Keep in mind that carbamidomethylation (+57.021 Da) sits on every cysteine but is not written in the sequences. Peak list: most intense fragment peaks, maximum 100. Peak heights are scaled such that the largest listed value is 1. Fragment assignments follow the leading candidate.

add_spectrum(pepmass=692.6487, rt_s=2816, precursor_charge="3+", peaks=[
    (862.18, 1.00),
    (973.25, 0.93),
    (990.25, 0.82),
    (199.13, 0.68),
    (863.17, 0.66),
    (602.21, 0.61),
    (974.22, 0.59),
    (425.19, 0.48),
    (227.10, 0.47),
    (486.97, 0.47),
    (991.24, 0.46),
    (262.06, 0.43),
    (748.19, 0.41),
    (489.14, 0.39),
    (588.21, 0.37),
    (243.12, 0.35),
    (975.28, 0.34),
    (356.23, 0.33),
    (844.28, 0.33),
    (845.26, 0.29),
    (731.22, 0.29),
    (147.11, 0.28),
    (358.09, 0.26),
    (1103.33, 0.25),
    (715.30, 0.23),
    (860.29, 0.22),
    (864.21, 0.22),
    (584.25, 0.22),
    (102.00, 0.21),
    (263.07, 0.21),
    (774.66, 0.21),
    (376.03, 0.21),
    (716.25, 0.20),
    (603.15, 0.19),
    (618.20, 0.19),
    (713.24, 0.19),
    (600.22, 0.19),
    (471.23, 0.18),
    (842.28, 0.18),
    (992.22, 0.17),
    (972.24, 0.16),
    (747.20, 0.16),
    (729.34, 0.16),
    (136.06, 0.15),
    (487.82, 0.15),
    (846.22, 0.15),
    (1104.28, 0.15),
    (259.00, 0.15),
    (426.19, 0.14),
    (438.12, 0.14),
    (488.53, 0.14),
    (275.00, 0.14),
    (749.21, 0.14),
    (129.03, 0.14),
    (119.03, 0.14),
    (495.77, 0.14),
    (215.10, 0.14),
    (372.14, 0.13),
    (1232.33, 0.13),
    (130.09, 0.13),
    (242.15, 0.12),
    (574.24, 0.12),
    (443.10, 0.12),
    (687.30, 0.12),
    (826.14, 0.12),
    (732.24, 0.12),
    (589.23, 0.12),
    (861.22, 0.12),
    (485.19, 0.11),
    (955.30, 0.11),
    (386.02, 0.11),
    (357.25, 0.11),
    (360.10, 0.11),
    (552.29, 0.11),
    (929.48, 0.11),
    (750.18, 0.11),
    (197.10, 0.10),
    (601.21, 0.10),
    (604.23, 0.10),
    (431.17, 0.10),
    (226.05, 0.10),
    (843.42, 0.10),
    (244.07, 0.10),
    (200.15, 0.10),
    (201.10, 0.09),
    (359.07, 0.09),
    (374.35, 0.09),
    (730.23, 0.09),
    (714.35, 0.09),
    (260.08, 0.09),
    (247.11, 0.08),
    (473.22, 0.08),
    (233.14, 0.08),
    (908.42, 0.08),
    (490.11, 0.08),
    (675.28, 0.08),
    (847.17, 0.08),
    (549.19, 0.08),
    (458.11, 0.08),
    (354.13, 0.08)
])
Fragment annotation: 147.11 = y1 | 262.06 = y2 | 425.19 = y3 | 588.21 = y4 | 748.19 = y5 | 862.18 = y6 | 990.25 = y7 | 1103.33 = y8 | 552.29 = y8++ | 1232.33 = y9 | 227.10 = b2 | 356.23 = b3 | 602.21 = b5 | 715.30 = b6 | 844.28 = b7 | 129.03 = y1-H2O | 731.22 = y5-NH3 | 584.25 = b5-H2O | 199.13 = a2 | 486.97 = b8++ or b4 | 136.06 = imm. Y | 357.25 = b3 M+1 | 426.19 = y3 M+1 | 589.23 = y4 M+1 | 603.15 = b5 M+1 | 732.24 = y5-NH3 M+1 | 749.21 = y5 M+1 | 863.17 = y6 M+1 | 991.24 = y7 M+1 | 1104.28 = y8 M+1
Candidates, best first:
#1 ILEMDIEEIQNCYYDK, 0.99
Modifications: only the fixed ones
Formula: C90H138N20O32S2
Calculated mass: 2074.9227 Da
Precursor error: +0.7 ppm
Protein: Cubilin (CUBN, O60494)
Measured neutral mass: 2074.924 Da
Order not fixed by the main ion series: M4-D5

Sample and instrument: Taxonomy: Homo sapiens. Digestion enzyme: trypsin. Peptides were fragmented with HCD and the spectra were recorded on Orbitrap Fusion Lumos. Low-resolution MS/MS; allow 0.5 m/z on fragment masses.